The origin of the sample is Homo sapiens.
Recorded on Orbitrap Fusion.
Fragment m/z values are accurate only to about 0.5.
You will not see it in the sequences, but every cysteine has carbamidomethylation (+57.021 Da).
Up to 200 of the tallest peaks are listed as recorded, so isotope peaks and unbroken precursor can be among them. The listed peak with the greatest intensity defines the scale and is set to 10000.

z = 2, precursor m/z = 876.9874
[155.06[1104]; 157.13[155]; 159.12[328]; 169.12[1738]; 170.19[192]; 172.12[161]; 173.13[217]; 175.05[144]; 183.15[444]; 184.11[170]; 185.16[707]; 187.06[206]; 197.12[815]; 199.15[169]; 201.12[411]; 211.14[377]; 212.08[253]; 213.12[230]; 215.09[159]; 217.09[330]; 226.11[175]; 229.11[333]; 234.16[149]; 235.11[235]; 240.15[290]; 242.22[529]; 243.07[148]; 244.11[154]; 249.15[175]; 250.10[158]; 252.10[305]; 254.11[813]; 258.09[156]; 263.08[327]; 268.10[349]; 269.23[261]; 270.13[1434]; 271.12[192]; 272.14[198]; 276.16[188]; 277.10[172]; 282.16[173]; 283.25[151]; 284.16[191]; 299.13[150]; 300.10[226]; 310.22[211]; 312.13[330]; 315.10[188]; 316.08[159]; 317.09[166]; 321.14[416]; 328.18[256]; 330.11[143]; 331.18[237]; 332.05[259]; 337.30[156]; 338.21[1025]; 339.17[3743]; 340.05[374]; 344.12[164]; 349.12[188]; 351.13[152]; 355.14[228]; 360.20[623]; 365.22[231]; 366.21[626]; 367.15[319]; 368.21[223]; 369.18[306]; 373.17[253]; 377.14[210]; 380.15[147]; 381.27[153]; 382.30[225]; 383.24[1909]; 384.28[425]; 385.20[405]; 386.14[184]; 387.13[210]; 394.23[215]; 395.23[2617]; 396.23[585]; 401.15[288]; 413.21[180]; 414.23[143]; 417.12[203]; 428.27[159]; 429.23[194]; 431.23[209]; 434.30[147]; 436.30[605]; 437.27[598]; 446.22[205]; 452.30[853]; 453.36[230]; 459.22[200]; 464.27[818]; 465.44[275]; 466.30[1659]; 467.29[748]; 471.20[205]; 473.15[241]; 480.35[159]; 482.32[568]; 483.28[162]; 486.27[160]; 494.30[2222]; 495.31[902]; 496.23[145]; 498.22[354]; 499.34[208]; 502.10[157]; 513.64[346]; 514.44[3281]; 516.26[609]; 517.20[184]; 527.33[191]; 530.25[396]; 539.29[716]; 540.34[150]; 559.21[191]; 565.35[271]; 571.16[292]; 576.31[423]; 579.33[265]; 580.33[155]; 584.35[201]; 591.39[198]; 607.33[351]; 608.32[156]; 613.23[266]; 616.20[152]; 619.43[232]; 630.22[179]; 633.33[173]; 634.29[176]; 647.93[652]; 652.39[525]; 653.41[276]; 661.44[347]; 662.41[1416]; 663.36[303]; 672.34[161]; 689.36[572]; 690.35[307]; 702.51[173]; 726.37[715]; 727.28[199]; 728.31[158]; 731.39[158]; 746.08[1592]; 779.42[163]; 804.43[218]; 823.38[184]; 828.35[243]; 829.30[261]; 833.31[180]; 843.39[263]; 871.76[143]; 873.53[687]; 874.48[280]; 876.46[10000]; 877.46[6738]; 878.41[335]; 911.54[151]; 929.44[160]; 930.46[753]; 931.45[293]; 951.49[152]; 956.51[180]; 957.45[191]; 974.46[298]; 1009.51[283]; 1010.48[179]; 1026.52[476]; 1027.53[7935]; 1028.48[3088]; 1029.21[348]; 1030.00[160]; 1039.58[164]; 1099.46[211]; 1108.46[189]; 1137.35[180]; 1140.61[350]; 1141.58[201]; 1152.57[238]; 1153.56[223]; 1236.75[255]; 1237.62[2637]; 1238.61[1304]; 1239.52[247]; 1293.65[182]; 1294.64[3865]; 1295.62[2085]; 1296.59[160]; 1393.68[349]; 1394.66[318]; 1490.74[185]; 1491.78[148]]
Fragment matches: y(1) 185.16; y(3) 339.17; y(4) 452.30; y(5) 565.35; y(6) 662.41; y(8) 873.53; y(9) 930.46; y(10) 1027.53; y(10) 2+ 514.44; y(11) 1140.61; y(12) 1237.62; y(13) 1294.64; y(13) 2+ 647.93; y(15) 1490.74; y(15) 2+ 746.08; b(2) 263.08; b(3) 360.20; b(4) 459.22; b(5) 516.26; b(6) 613.23; b(7) 726.37; b(8) 823.38; y(3)-H2O 321.14; b(5)-H2O 498.22; a(2) 235.11; a(4) 431.23; y(4) 13C 453.36; b(5) 13C 517.20; y(6) 13C 663.36; b(7) 13C 727.28; y(8) 13C 874.48; y(9) 13C 931.45; y(10) 13C 1028.48; y(11) 13C 1141.58; y(12) 13C 1238.61; y(13) 13C 1295.62; y(15) 13C 1491.78
Sequence: FDPVGPLPGPNPILPGR(+10) (99%)
PTMs: a heavy SILAC label on R17 | Elemental formula: C76[13C]6H127N17[15N]4O21 | Precursor mass error: +0.2 ppm | Intensity explained: 37% | Bonds covered: 13 of 16 | Protein's organism: Homo sapiens | Measured neutral mass: 1751.960 Da